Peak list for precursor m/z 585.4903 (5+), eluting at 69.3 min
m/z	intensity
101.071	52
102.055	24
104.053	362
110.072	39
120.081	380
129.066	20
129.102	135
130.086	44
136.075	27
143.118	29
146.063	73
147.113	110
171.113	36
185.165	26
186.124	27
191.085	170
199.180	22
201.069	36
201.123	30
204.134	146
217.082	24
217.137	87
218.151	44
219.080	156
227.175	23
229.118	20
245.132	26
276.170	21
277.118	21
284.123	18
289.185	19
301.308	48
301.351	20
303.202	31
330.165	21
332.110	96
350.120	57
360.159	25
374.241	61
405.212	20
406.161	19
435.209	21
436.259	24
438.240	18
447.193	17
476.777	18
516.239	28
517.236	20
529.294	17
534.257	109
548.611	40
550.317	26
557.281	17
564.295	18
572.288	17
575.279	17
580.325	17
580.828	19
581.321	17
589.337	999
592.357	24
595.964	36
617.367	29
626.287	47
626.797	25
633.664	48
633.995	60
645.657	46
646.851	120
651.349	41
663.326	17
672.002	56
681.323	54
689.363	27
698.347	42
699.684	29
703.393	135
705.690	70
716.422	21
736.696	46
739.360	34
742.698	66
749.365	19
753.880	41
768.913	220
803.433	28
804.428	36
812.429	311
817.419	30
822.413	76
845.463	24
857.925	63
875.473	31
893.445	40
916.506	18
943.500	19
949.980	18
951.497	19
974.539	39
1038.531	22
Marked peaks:
101.071: immonium Q
102.055: immonium E
110.072: immonium H
120.081: immonium F
129.102: y1-H2O
130.086: y1-NH3
147.113: y1
201.123: y2-NH3
218.151: y2
276.170: b2
289.185: y3
330.165: internal TDL
405.212: b3
406.161: internal FEE
436.259: y4
516.239: b13(3+)
517.236: b4-NH3
534.257: b4
548.611: y14(3+)
572.288: y15(3+)
595.964: y16(3+)
633.664: y17(3+)
633.995: y17(3+) iso1
651.349: y6
663.326: b5-H2O
672.002: y18(3+)
681.323: b5
689.363: y12(2+)
705.690: y19(3+)
753.880: y13(2+)
822.413: y14(2+)
857.925: y15(2+)
893.445: y16(2+)
949.980: y17(2+)
Candidates:
1. KFEEFQTDLAAHEERVNEVSQFAAK [99%]
Modifications: none; Monoisotopic mass: 2922.4148 Da; Bond coverage: 17 of 24; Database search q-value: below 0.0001; Protein: Spectrin alpha chain, non-erythrocytic 1 (Sptan1, P16546); Taxon: Mus musculus; Precursor neutral mass: 2922.415 Da

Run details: Sample source (organism): Mus musculus. Sample details: strain: C57BL/10J; extract: SDS lysate, MED FASP LysC and trypsin digest. Protease: trypsin. Setup: Q Exactive HF, HCD.